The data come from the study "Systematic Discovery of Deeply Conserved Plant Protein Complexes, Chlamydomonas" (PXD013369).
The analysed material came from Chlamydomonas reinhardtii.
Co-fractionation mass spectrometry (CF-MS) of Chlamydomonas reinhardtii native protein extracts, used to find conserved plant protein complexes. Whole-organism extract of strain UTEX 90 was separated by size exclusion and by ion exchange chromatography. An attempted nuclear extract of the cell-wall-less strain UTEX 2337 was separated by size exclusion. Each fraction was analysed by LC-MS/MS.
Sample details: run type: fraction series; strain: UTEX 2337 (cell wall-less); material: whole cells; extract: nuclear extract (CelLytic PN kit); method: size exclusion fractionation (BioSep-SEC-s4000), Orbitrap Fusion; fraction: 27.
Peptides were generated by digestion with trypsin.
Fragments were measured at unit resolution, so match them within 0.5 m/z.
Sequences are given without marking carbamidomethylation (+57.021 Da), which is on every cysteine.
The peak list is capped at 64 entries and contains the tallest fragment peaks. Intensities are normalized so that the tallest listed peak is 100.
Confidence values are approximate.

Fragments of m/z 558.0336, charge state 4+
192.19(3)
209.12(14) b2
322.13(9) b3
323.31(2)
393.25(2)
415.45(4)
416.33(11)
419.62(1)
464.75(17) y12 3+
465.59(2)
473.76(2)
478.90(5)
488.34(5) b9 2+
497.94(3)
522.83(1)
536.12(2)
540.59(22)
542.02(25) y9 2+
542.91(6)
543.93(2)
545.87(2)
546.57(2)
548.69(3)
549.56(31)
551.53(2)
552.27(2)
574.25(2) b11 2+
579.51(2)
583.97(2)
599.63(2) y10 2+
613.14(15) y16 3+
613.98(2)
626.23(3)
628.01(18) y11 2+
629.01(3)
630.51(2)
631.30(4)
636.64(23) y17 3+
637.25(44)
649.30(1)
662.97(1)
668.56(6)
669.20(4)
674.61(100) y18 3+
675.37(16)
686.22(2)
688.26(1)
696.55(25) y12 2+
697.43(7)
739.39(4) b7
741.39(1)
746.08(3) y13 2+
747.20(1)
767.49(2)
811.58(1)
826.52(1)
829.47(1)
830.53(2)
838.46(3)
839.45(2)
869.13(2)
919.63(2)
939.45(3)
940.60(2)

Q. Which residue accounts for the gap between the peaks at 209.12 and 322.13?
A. Gap: 113.01 | Match: leucine or isoleucine (L/I) | Residue mass: 113.08

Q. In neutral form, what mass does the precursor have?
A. Using (m/z − 1.00728) × 4, the mass is 2228.105 Da.

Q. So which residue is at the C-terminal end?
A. Arginine, R.

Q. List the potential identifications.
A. AHIATNMVHGDARPPNCLVR
ID confidence: almost certain, 99%

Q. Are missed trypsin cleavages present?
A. None were missed.

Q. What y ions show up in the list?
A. y9, y10, y11, y12, y13, y16, y17 and y18.

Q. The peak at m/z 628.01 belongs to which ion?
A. The peak at m/z 628.01 comes from y11 2+, that is, the last 11 residues (GDARPPNCLVR), charge 2+.

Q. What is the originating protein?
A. Protein kinase domain-containing protein (CHLRE_04g231418v5, A8JIB5), residues 542 to 561.